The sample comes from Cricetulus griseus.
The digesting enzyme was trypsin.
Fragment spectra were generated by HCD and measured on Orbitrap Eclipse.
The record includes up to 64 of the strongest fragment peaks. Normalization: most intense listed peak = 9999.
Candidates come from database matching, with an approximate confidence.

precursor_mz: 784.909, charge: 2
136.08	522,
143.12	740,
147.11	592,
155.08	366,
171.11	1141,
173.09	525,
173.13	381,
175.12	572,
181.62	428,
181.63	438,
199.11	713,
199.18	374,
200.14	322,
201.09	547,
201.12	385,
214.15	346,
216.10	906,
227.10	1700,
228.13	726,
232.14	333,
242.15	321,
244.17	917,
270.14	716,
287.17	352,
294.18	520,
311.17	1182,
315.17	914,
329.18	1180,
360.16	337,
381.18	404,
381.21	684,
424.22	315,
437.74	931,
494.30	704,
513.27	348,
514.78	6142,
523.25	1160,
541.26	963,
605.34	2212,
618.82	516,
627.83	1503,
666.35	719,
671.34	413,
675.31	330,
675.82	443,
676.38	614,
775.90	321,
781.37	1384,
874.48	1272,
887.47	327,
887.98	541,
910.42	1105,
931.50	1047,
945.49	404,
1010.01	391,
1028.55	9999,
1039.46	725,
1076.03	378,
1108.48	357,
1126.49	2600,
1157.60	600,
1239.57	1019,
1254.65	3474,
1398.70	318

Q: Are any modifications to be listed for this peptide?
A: No reportable modification.

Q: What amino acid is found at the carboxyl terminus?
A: That is arginine (R).

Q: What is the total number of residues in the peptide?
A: Peptide length = 16 residues.

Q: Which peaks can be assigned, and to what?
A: 175.12 [y1 +R]; 232.14 [y2 +G]; 605.34 [y5 +PYL]; 676.38 [y6 +A]; 874.48 [y8 +PT]; 437.74 [y8++]; 931.50 [y9 +G]; 1028.55 [y10 +P]; 514.78 [y10++]; 1157.60 [y11 +E]; 1254.65 [y12 +P]; 627.83 [y12++]; 671.34 [y13++ +S]; 1398.70 [y14 +G]; 171.11 [b2 +GL]; 228.13 [b3 +G]; 315.17 [b4 +S]; 541.26 [b6 +PE]; 618.82 [y12-H2O++]; 523.25 [b6-H2O]; 143.12 [a2]; 200.14 [a3]; 287.17 [a4]; 513.27 [a6]; 775.90 [p-H2O++]; 155.08 [int(PG)]; 173.09 [int(TA)]; 199.11 [int(PT)]; 227.10 [int(PE)]; 270.14 [int(PTA)]; 381.18 [int(PEPG)]; 424.22 [int(PGPTA)]; 136.08 [immonium Y]

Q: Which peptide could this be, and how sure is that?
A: GLGSPEPGPTAPYLGR (0.99)

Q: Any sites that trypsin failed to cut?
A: Zero missed sites.

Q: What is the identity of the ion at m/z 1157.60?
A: For m/z 1157.60, the assignment is y11: the last 11 residues (EPGPTAPYLGR), charge 1+.

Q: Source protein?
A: Palmitoyltransferase (Zdhhc5, G3HRH7), residues 618 to 633.